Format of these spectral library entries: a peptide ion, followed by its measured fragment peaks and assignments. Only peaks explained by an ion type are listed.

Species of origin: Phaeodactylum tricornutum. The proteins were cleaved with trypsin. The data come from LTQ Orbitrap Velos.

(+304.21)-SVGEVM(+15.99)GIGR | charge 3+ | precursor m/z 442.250
102.055 0.10 "imm E"
157.097 0.11 "int. VG"
187.071 0.14 "int. GE"
232.141 0.15 "y(2)"
243.145 0.09 "y(5)-CH4SO++"
275.144 0.15 "y(5)++"
305.210 0.16 "tag ion"
324.679 0.28 "y(6)++"
392.241 0.31 "b(1)"
402.246 0.71 "y(4)"
408.705 0.08 "y(8)-H2O++"
420.911 0.36 "precursor-CH4SO+++"
473.299 0.07 "b(2)-H2O"
485.282 0.19 "y(5)-CH4SO"
491.310 0.28 "b(2)"
548.328 0.26 "b(3)"
549.281 0.80 "y(5)"
648.349 0.25 "y(6)"
649.379 0.07 "a(4)"
677.374 1.00 "b(4)"
776.442 0.29 "b(5)"
834.412 0.18 "y(8)"
How sure: 90%

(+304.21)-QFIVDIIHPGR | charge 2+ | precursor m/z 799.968
101.071 0.29 "imm Q"
110.071 0.72 "imm H"
175.119 0.47 "y(1)"
312.167 0.41 "y(3)-NH3"
329.193 1.00 "y(3)"
433.268 0.97 "b(1)"
466.252 0.44 "y(4)"
580.331 0.33 "b(2)"
692.418 0.96 "y(6)"
807.447 0.26 "y(7)"
889.489 0.31 "y(8)-NH3"
906.516 0.22 "y(8)"
907.516 0.47 "b(5)"
1019.609 0.26 "y(9)"
1166.663 0.33 "y(10)"
How sure: 99%